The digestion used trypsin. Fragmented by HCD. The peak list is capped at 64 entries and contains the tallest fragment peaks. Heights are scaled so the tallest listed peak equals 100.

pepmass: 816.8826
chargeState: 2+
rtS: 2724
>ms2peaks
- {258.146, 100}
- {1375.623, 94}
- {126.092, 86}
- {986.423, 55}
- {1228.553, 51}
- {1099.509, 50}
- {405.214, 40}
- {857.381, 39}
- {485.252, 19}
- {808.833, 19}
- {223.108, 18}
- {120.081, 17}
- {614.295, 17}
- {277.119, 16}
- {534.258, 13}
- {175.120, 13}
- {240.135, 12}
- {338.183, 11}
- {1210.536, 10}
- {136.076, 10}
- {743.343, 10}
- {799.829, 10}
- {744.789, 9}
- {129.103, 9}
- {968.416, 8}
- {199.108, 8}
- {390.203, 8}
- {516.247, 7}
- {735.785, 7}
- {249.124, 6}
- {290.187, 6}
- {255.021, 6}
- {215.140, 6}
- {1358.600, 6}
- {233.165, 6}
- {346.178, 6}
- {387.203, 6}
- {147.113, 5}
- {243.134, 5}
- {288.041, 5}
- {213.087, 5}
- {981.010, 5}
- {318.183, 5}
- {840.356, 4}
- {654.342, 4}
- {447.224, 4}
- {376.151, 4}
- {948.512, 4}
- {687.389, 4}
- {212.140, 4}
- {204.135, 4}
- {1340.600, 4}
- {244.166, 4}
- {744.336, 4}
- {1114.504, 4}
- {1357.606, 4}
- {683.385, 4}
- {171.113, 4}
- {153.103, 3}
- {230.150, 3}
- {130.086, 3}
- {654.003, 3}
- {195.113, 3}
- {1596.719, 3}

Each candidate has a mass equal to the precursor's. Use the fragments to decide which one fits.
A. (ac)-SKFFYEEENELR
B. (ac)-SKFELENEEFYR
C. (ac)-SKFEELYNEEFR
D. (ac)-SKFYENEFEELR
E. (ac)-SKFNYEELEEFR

Choice B ((ac)-SKFELENEEFYR).

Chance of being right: 0.99
Annotation: 175.120 [y1+]; 338.183 [y2+]; 485.252 [y3+]; 614.295 [y4+]; 743.343 [y5+]; 857.381 [y6+]; 986.423 [y7+]; 1099.509 [y8+]; 1228.553 [y9+]; 1375.623 [y10+]; 258.146 [b2+]; 405.214 [b3+]; 534.258 [b4+]; 840.356 [y6-NH3+]; 968.416 [y7-H2O+]; 1210.536 [y9-H2O+]; 1357.606 [y10-H2O+]; 1358.600 [y10-NH3+]; 240.135 [b2-H2O+]; 387.203 [b3-H2O+]; 516.247 [b4-H2O+]; 230.150 [a2+]; 215.140 [EL-CO internal]; 243.134 [EL internal]; 249.124 [FE-CO internal]; 277.119 [FE internal]; 390.203 [FEL internal]; 120.081 [Imm-F]; 136.076 [Imm-Y]